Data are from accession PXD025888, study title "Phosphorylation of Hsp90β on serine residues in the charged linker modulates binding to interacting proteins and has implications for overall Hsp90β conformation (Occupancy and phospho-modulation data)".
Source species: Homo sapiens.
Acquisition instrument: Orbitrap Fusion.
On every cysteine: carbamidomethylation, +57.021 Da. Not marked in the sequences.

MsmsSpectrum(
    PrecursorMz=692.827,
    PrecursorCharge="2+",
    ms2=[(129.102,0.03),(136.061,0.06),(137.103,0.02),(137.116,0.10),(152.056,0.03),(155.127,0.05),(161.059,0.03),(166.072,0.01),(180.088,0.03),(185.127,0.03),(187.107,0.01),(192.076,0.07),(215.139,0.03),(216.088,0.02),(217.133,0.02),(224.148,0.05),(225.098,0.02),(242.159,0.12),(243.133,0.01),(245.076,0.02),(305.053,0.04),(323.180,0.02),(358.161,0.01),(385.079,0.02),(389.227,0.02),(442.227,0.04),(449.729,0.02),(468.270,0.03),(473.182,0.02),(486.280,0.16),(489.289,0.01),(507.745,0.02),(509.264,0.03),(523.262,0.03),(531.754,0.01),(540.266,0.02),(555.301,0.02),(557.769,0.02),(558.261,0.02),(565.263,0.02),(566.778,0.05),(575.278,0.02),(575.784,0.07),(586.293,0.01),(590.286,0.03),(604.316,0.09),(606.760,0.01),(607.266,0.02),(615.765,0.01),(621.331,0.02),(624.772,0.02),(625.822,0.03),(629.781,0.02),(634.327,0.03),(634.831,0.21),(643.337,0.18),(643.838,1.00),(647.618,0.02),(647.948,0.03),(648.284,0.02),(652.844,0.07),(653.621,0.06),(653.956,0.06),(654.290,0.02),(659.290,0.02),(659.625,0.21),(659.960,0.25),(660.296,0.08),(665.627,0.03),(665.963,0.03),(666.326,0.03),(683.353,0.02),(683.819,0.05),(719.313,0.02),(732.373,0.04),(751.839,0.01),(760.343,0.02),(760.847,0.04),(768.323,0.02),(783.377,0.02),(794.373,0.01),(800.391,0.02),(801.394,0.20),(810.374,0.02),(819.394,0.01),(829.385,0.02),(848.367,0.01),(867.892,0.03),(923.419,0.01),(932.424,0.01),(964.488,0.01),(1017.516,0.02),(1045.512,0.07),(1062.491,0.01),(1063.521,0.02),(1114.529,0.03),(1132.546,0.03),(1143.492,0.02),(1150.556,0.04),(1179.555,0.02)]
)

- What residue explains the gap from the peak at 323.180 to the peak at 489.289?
  The peaks are 166.109 apart, matching arginine (R) with a heavy SILAC label with residue mass 166.109.

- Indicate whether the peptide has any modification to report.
  Yes; a heavy SILAC label on K1, a heavy SILAC label on R4, phosphorylation on S7 and a heavy SILAC label on K11.

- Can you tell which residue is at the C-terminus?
  K (lysine).

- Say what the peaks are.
  137.116 → y1-H2O+
155.127 → y1+
224.148 → y2-H2O+
242.159 → y2+
323.180 → b3+
389.227 → y3+
449.729 → b8-H3PO4++
468.270 → y4-H2O+
486.280 → y4+
489.289 → b4+
523.262 → b9-H3PO4++
540.266 → y9-H3PO4++
555.301 → y5-H3PO4+
566.778 → b10-H3PO4++
575.784 → y10-H3PO4++
604.316 → b5+
606.760 → b10-H2O++
607.266 → b10-H2O++ isotope
615.765 → b10++
624.772 → y10++
643.838 → precursor-H3PO4++
683.353 → y6-H3PO4+
683.819 → precursor-H2O++
732.373 → b6+
801.394 → b7-H3PO4+
964.488 → y8-H3PO4+
1045.512 → b9-H3PO4+
1132.546 → b10-H3PO4+
1143.492 → b9+
1150.556 → y10-H3PO4+

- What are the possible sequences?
  K[Label:13C(6)15N(2)]ADR[Label:13C(6)15N(4)]DQS[Phospho]PFSK[Label:13C(6)15N(2)] - 0.99

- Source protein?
  Peptidyl-prolyl cis-trans isomerase G (PPIG, Q13427), residues 681 to 691.

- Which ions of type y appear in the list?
  y1, y2, y3, y4 and y10.

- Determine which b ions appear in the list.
  b3, b4, b5, b6, b9 and b10.

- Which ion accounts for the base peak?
  Peak m/z 643.838 -> precursor-H3PO4++: the whole peptide after loss of phosphoric acid.